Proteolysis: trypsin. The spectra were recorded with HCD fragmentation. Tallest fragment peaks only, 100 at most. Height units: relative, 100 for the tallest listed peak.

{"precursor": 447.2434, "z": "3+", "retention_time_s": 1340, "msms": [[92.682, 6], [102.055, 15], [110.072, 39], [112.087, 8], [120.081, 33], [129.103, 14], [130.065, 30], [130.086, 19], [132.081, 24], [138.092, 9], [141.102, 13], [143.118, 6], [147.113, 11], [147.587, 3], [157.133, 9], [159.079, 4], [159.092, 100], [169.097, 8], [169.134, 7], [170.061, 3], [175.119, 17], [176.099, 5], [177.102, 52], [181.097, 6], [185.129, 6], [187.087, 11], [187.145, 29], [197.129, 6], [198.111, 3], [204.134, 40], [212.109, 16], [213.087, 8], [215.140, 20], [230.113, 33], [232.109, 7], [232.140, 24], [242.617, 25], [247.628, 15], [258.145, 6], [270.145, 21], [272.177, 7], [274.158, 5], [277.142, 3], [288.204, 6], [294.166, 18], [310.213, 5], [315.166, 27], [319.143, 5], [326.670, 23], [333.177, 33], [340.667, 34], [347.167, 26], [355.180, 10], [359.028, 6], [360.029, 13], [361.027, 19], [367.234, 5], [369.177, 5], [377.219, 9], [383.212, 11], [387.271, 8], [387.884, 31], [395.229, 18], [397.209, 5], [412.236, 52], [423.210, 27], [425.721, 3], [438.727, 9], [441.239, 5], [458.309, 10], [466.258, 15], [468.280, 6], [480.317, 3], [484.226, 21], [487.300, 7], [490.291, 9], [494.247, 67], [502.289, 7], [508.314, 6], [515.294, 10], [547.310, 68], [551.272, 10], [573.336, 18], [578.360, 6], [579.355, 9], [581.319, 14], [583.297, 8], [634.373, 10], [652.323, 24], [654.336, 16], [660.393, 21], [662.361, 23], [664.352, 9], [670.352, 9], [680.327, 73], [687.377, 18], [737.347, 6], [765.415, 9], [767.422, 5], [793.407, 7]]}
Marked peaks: 159.092 -> immonium W; 680.327 -> b5; 547.310 -> y4; 494.247 -> b4; 110.072 -> immonium H; 340.667 -> b5++; 333.177 -> y2; 315.166 -> y2-H2O; 423.210 -> b3; 660.393 -> y5; 130.086 -> y1-NH3; 294.166 -> b2; 212.109 -> b3++; 102.055 -> immonium E; 247.628 -> b4++; 129.103 -> y1-H2O; 147.113 -> y1; 765.415 -> a6; 438.727 -> b7-H2O++; 112.087 -> immonium R-NH3; 793.407 -> b6; 441.239 -> precursor-H2O+++; 397.209 -> b6++; 274.158 -> y4++; 277.142 -> b2-NH3; 147.587 -> b2++
Proposed sequence: RHEAWITLE(+57.02)K (more likely than not, 75%)